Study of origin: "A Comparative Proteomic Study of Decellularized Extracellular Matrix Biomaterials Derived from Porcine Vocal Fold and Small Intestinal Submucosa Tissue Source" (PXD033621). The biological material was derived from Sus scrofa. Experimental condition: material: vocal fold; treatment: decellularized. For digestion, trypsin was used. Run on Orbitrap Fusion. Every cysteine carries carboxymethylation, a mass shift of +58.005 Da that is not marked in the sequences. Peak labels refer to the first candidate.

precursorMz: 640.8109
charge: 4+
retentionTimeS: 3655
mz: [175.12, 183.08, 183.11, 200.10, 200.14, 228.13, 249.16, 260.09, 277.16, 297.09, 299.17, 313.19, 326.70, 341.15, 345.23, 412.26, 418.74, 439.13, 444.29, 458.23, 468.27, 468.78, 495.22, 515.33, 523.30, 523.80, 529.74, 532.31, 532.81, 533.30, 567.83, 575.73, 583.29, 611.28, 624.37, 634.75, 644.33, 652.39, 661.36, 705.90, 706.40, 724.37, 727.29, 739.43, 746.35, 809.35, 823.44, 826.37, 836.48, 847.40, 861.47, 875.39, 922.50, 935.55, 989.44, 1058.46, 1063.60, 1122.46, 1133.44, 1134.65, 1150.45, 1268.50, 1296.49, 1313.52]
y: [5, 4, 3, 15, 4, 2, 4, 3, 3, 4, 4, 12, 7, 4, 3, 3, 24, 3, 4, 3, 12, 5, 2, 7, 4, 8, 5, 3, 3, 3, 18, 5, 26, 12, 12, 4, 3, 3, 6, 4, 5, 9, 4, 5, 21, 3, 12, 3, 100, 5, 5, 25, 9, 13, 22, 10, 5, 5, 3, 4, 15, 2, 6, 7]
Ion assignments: 175.12 y1; 345.23 y3; 444.29 y4; 515.33 y5; 652.39 y6; 326.70 y6^2+; 739.43 y7; 836.48 y8; 418.74 y8^2+; 935.55 y9; 468.27 y9^2+; 1063.60 y10; 532.31 y10^2+; 1134.65 y11; 567.83 y11^2+; 624.37 y12^2+; 705.90 y13^2+; 583.29 b5; 746.35 b6; 875.39 b7; 989.44 b8; 495.22 b8^2+; 1150.45 b9; 575.73 b9^2+; 1313.52 b10; 523.30 y10-H2O^2+; 523.80 y10-NH3^2+; 1296.49 b10-NH3; 847.40 a7; 1122.46 a9; 200.10 int(AQ); 200.14 int(QV-CO); 228.13 int(QV); 249.16 int(YL-CO); 277.16 int(YL); 299.17 int(AQV); 313.19 int(LAQ); 412.26 int(LAQV); 439.13 int(NCY); 532.81 y10^2+ M+1; 706.40 y13^2+ M+1
Top candidate: RPVDDYENCYLAQVPSHAVVAR (confidence 0.99)
PTMs: only the fixed ones
Elemental formula: C111H170N32O36S
Bond coverage: 16 of 21
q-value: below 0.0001